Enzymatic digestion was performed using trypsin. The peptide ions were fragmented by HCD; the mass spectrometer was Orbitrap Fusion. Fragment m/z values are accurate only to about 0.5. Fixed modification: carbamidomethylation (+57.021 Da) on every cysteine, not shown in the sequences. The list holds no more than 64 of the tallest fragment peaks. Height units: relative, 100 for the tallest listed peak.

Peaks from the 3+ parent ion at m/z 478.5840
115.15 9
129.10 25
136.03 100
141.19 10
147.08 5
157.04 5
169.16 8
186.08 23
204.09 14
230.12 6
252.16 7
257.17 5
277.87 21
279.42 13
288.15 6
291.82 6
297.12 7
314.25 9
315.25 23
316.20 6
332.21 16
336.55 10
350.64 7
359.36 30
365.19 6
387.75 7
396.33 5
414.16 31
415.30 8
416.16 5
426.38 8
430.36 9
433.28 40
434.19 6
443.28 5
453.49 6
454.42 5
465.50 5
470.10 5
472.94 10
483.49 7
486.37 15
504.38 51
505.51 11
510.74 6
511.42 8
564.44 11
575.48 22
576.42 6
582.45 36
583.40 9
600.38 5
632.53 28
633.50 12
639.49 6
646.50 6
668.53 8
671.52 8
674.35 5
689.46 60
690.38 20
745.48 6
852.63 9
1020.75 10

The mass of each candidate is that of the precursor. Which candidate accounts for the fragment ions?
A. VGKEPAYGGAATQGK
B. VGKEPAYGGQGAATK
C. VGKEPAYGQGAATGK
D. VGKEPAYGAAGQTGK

The answer is A. b and y ions matched in the spectrum: 24 for A, 18 for B, 20 for C and 19 for D.

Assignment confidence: secure, 99%
Peak labels:
136.03 immonium Y
689.46 y8+
504.38 y5+
433.28 y4+
582.45 b6+
414.16 b4+
632.53 y7+
129.10 a2+ or y1-H2O+
315.25 y3-NH3+
186.08 y2-H2O+
575.48 y6+ or y12++
690.38 y8+ M+1
332.21 y3+
486.37 y5-H2O+
204.09 y2+
633.50 y7+ M+1
564.44 b6-H2O+
505.51 y5+ M+1
1020.75 y11+
472.94 parent-H2O+++
583.40 b6+ M+1
430.36 b9++
314.25 y3-H2O+
852.63 y9+
415.30 b4+ M+1
511.42 b5+
745.48 b7+
291.82 b6++
434.19 y4+ M+1
639.49 y13++
147.08 y1+
157.04 b2+
396.33 b4-H2O+